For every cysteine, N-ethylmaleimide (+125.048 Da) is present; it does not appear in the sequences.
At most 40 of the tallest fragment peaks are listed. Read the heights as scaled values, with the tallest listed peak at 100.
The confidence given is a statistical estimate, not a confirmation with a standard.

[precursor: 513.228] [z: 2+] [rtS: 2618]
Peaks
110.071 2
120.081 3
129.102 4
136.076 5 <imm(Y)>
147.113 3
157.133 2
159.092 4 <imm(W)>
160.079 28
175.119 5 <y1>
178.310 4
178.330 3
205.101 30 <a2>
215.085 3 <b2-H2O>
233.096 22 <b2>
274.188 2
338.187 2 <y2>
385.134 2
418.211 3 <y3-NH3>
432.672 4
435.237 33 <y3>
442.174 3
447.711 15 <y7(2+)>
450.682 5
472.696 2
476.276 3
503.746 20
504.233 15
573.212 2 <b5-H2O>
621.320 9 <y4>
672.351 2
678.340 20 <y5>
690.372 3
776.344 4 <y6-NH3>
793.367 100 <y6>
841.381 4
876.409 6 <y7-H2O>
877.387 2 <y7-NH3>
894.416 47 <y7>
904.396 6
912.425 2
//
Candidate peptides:
- MTN[Deamidated]GWPYR - 99%
Chemical formula: C46H64N12O13S | Calculated monoisotopic mass: 1024.4437 Da | Explained intensity: 72% | Bonds covered: 7 of 7

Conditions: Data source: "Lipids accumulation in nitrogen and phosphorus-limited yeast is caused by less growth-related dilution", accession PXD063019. The study covers Yarrowia lipolytica and Rhodotorula toruloides. Conditions of this sample: strain: IFO0880; material: cells; method: label-free data-dependent acquisition, Orbitrap Fusion Lumos. Proteins were proteolysed with trypsin. Peptides were fragmented with HCD.